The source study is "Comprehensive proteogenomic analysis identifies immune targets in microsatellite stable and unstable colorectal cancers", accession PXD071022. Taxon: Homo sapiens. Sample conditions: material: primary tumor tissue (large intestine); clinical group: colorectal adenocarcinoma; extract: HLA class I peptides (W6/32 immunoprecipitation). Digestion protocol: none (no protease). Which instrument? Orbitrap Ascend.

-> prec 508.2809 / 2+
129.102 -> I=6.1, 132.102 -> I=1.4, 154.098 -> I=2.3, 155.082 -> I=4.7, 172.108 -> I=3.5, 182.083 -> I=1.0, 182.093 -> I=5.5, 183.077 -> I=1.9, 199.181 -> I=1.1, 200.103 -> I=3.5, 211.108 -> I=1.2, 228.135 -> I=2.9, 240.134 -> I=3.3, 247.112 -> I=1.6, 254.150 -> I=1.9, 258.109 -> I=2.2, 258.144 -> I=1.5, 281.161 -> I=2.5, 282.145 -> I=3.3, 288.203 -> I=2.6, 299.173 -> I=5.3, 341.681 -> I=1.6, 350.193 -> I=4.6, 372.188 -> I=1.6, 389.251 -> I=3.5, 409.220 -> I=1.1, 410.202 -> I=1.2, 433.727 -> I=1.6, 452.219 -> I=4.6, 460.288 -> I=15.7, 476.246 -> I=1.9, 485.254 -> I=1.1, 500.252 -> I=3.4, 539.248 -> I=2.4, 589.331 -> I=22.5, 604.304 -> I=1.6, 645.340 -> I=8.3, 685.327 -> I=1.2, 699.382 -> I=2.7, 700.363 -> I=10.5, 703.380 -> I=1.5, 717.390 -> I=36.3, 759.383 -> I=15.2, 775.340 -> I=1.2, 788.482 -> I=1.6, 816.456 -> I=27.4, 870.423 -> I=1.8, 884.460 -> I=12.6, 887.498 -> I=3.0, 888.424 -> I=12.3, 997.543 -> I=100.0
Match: QAVQEATRL
Chance of being right: 99%
Theoretical neutral mass: 1014.5458 Da | Precursor mass error: +1.4 ppm | Share of listed intensity explained: 49% | Cleavages seen: 8 of 8 | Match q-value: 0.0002 | Residues whose order the peaks leave open: none
Ion assignments:
129.102 -> I=6.1 (unassigned), 132.102 -> I=1.4 (y1), 154.098 -> I=2.3 (unassigned), 155.082 -> I=4.7 (unassigned), 172.108 -> I=3.5 (a2), 182.083 -> I=1.0 (unassigned), 182.093 -> I=5.5 (b2-H2O), 183.077 -> I=1.9 (b2-NH3), 199.181 -> I=1.1 (unassigned), 200.103 -> I=3.5 (b2), 211.108 -> I=1.2 (unassigned), 228.135 -> I=2.9 (int. VQ), 240.134 -> I=3.3 (unassigned), 247.112 -> I=1.6 (unassigned), 254.150 -> I=1.9 (unassigned), 258.109 -> I=2.2 (int. QE), 258.144 -> I=1.5 (unassigned), 281.161 -> I=2.5 (b3-H2O), 282.145 -> I=3.3 (b3-NH3), 288.203 -> I=2.6 (y2), 299.173 -> I=5.3 (b3), 341.681 -> I=1.6 (unassigned), 350.193 -> I=4.6 (y6-H2O²⁺), 372.188 -> I=1.6 (unassigned), 389.251 -> I=3.5 (y3), 409.220 -> I=1.1 (b4-H2O), 410.202 -> I=1.2 (b4-NH3), 433.727 -> I=1.6 (b8-H2O²⁺), 452.219 -> I=4.6 (unassigned), 460.288 -> I=15.7 (y4), 476.246 -> I=1.9 (unassigned), 485.254 -> I=1.1 (unassigned), 500.252 -> I=3.4 (unassigned), 539.248 -> I=2.4 (b5-NH3), 589.331 -> I=22.5 (y5), 604.304 -> I=1.6 (unassigned), 645.340 -> I=8.3 (unassigned), 685.327 -> I=1.2 (unassigned), 699.382 -> I=2.7 (y6-H2O), 700.363 -> I=10.5 (y6-NH3), 703.380 -> I=1.5 (unassigned), 717.390 -> I=36.3 (y6), 759.383 -> I=15.2 (unassigned), 775.340 -> I=1.2 (unassigned), 788.482 -> I=1.6 (unassigned), 816.456 -> I=27.4 (y7), 870.423 -> I=1.8 (unassigned), 884.460 -> I=12.6 (b8), 887.498 -> I=3.0 (y8), 888.424 -> I=12.3 (unassigned), 997.543 -> I=100.0 (unassigned)